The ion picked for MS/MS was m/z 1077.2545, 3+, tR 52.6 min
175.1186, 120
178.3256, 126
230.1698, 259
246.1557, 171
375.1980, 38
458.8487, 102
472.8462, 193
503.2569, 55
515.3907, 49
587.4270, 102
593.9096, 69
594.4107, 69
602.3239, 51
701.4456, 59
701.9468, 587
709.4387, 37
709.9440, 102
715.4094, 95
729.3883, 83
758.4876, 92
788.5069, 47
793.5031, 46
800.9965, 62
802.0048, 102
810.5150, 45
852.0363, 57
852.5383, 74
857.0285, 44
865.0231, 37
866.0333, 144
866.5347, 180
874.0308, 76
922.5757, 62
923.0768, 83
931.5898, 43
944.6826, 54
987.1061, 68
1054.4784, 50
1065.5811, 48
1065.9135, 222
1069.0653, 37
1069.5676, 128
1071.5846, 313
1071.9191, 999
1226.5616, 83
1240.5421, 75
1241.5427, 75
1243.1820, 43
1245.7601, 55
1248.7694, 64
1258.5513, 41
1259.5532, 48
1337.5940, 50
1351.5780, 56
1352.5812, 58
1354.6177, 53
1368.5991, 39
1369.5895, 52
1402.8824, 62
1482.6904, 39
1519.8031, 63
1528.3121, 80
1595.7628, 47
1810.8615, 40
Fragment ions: y1 +R 175.1186, y2 +A 246.1557, y3 +E 375.1980, y4 +Q 503.2569, y5 +V 602.3239, y6 +I 715.4094, b1 +(tmt)-K(tmt) 587.4270, b2 +K(tmt) 944.6826, b2++ 472.8462, b4++ +LE 593.9096, b6 +TD 1402.8824, b6++ 701.9468, b7++ +I 758.4876, b8++ +S 802.0048, b9++ +Q 866.0333, b10++ +I 922.5757, y11-NH3 1241.5427, y13-NH3 1482.6904, y16-NH3 1810.8615, b9-H2O++ 857.0285, prec-NH3+++ 1071.5846, intact tag 230.1698, b4++ iso1 594.4107, b9++ iso1 866.5347, b10++ iso1 923.0768, prec-NH3+++ iso1 1071.9191
Peptide: (tmt)-K(tmt)K(tmt)LETDISQIQGEMED(-h2o)IVQEAR
Confidence: toss-up
Other candidates: (tmt)-K(tmt)K(tmt)LETDISQIQGEME(-h2o)DIVQEAR (long shot); (tmt)-K(tmt)K(tmt)LETDISQIQGE(-h2o)MEDIVQEAR (long shot)

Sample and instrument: Sample origin: Mus musculus. The sample: strain: C57BL/6J; material: quadriceps muscle; extract: TiO2 phosphopeptide enrichment (acetyl-lysine flow-through); sex: female; mixed groups: young, aged, aged + Corylin, pooled reference. The peptides come from proteins digested with trypsin. Run on Orbitrap Fusion Lumos.